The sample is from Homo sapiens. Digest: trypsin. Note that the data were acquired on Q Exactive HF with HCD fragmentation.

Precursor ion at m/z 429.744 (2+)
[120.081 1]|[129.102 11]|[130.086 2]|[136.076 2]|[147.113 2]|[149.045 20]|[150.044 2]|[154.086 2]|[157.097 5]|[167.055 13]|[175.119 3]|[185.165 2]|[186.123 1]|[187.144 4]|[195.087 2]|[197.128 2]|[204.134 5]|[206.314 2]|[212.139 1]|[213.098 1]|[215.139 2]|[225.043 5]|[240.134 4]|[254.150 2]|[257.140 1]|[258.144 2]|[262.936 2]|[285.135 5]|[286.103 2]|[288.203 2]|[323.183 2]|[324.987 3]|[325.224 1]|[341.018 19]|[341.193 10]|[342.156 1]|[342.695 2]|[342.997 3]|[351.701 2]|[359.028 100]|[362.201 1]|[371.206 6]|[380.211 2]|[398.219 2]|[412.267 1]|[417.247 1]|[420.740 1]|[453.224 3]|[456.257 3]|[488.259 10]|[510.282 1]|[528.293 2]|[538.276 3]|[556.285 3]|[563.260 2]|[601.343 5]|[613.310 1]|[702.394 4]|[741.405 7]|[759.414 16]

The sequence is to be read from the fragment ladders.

Neutral mass 857.473 Da (precursor m/z 429.744, 2+).

y ladder, read from the C-terminal end, beginning with water plus a proton (19.018):
y1 147.113: +128.095 = K
y2 204.134: +57.021 = G
y3 341.193: +137.059 = H
y4 488.259: +147.066 = F
y5 601.343: +113.084 = L/I
y6 702.394: +101.051 = T
y7 759.414: +57.020 = G
Gap between the last y ion and the whole peptide (MH+): 99.07 = V

The b series goes from the N-terminus, and its starting value is a proton (1.007):
b(n) 157.097: +156.090 = a mass that would fit R, or G + V
b(n) 258.144: +101.047 = T

The peptide that matches is VGTLFHGK, with a calculated mass of 857.476 Da. Note that the steps do not separate L from I.

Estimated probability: 0.99
Peak assignments: {"y1": 147.11, "y2": 204.13, "y3": 341.19, "y4": 488.26, "y5": 601.34, "y6": 702.39, "y6^2+": 351.70, "y7": 759.41, "y7^2+": 380.21, "b2": 157.10, "b3": 258.14, "y1-NH3": 130.09, "y2-H2O": 186.12, "y3-H2O": 323.18, "y6-H2O^2+": 342.70, "y7-H2O": 741.41, "y7-H2O^2+": 371.21, "b3-H2O": 240.13, "a2": 129.10, "precursor-H2O^2+": 420.74, "int(FHG)": 342.16, "int(LFH)": 398.22, "immonium F": 120.08}